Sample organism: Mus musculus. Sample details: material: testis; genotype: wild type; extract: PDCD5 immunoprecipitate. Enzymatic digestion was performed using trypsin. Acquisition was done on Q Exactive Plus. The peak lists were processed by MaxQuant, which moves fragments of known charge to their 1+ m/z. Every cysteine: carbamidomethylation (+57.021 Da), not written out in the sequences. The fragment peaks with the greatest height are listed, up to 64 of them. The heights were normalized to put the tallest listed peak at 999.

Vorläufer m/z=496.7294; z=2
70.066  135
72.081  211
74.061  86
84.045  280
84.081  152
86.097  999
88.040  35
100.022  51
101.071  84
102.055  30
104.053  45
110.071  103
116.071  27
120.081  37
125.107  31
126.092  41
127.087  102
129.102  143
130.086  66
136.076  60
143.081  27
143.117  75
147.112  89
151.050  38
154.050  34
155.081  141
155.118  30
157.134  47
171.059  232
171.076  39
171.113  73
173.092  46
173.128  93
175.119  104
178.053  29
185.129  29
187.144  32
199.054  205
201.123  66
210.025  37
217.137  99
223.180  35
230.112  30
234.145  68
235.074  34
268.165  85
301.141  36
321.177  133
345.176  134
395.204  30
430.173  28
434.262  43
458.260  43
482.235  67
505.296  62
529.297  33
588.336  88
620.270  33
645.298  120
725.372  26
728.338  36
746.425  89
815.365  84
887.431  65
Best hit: LSM[Oxidation]YSYGR
ID confidence: fair, 75%
Neutral mass: 991.444 Da
Explained peaks: L/I immonium = 86.097 | y5 = 645.298 | y1 = 175.119 | a2 = 173.128 | y7-CH4SO = 815.365 | y4 = 482.235 | b2 = 201.123 | Y immonium = 136.076 | M immonium = 104.053 | y6-CH4SO = 728.338 | y3 = 395.204